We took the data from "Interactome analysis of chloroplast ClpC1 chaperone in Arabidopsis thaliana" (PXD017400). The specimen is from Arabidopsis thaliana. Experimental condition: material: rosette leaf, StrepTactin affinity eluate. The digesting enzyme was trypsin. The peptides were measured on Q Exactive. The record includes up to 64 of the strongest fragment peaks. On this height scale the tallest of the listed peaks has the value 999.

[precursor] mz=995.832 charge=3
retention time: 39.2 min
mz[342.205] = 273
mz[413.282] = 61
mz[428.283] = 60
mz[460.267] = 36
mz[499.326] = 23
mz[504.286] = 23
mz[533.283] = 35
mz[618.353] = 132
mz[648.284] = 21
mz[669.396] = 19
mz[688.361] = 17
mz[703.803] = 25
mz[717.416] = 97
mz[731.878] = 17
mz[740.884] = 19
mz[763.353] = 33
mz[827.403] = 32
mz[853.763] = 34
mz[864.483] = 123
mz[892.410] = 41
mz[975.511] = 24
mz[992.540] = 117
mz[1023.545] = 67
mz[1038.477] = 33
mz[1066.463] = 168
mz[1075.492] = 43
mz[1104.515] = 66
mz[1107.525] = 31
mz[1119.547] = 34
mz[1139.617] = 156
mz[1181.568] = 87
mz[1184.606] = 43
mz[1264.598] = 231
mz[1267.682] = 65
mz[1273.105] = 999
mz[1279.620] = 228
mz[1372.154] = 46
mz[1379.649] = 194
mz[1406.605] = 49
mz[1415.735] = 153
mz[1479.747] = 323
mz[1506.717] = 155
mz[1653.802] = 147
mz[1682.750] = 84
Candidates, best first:
* LLDVPLQGHTEEC(pam)PDQFQFVSAVVDK (40%)
Neutral mass: 2984.474 Da
Fragment matches:
mz[342.205] = 273 <b3>
mz[413.282] = 61 <?>
mz[428.283] = 60 <?>
mz[460.267] = 36 <?>
mz[499.326] = 23 <?>
mz[504.286] = 23 <?>
mz[533.283] = 35 <internal PLQGH>
mz[618.353] = 132 <y6>
mz[648.284] = 21 <?>
mz[669.396] = 19 <?>
mz[688.361] = 17 <?>
mz[703.803] = 25 <?>
mz[717.416] = 97 <y7>
mz[731.878] = 17 <y13-NH3^2+>
mz[740.884] = 19 <?>
mz[763.353] = 33 <?>
mz[827.403] = 32 <y14^2+>
mz[853.763] = 34 <?>
mz[864.483] = 123 <y8>
mz[892.410] = 41 <?>
mz[975.511] = 24 <y9-NH3>
mz[992.540] = 117 <y9>
mz[1023.545] = 67 <?>
mz[1038.477] = 33 <?>
mz[1066.463] = 168 <?>
mz[1075.492] = 43 <y18^2+>
mz[1104.515] = 66 <?>
mz[1107.525] = 31 <?>
mz[1119.547] = 34 <?>
mz[1139.617] = 156 <y10>
mz[1181.568] = 87 <?>
mz[1184.606] = 43 <?>
mz[1264.598] = 231 <y22-NH3^2+>
mz[1267.682] = 65 <y11>
mz[1273.105] = 999 <y22^2+>
mz[1279.620] = 228 <?>
mz[1372.154] = 46 <?>
mz[1379.649] = 194 <?>
mz[1406.605] = 49 <?>
mz[1415.735] = 153 <?>
mz[1479.747] = 323 <y13>
mz[1506.717] = 155 <b13>
mz[1653.802] = 147 <y14>
mz[1682.750] = 84 <?>